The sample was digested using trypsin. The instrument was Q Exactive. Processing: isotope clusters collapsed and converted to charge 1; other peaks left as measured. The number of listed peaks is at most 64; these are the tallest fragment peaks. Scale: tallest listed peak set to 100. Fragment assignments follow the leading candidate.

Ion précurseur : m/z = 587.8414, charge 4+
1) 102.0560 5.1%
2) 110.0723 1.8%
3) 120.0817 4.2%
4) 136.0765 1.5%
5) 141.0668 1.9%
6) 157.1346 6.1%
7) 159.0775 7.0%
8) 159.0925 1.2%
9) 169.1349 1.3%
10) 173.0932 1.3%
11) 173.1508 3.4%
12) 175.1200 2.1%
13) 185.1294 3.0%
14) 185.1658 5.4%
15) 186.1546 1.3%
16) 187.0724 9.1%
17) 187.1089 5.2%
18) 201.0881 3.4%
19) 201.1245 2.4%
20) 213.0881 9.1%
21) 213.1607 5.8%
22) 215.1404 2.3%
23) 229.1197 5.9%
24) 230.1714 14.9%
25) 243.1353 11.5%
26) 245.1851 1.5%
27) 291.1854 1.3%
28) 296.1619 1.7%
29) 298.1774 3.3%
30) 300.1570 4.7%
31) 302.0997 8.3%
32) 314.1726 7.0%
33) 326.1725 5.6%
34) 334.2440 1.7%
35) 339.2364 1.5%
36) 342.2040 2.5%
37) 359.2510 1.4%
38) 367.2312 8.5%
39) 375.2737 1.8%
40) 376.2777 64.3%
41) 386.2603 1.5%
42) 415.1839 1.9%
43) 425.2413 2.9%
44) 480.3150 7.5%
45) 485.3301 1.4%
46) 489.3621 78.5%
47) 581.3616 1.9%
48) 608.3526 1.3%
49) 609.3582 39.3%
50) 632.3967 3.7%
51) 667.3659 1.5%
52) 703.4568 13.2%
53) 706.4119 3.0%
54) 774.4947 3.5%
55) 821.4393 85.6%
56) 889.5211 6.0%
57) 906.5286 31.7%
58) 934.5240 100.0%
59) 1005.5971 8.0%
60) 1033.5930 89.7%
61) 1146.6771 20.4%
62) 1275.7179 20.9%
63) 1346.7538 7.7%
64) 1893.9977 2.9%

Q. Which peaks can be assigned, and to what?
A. 102.0560 (imm E), 110.0723 (imm H), 157.1346 (int AI-CO), 159.0775 (int DA-CO), 173.0932 (int EA-CO), 185.1294 (int AI), 185.1658 (int IV-CO), 187.0724 (int DA), 201.0881 (int EA), 201.1245 (int DI-CO), 213.0881 (int PD), 213.1607 (int IV), 215.1404 (int LE-CO), 229.1197 (int DI), 230.1714 (cleaved tag), 243.1353 (int LE), 245.1851 (y2 2+), 296.1619 (int LEA-H2O), 300.1570 (int AID), 302.0997 (int DAD), 314.1726 (int LEA), 326.1725 (int PDI), 339.2364 (a1), 342.2040 (int VLE), 359.2510 (y1-NH3), 367.2312 (b1), 376.2777 (y1), 415.1839 (int IDAD), 425.2413 (int PDIV), 480.3150 (b2), 489.3621 (y2), 581.3616 (a3), 609.3582 (b3), 667.3659 (int PDIVLE), 703.4568 (y4), 706.4119 (b4), 774.4947 (y5), 821.4393 (b5), 889.5211 (y6), 906.5286 (a6), 934.5240 (b6), 1005.5971 (a7), 1033.5930 (b7), 1146.6771 (b8), 1275.7179 (b9), 1346.7538 (b10)

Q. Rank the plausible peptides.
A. (tmt)-HLEPDIVLEAIDADVIK(tmt), 99%

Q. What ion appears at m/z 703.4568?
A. At m/z 703.4568 the ion is y4, which denotes the last 4 residues (DVIK), charge 1+.

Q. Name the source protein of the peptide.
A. CysB family HTH-type transcriptional regulator (E6A55_15300, A0AAE6DH77), residues 215 to 231 (shared; other genes: 1).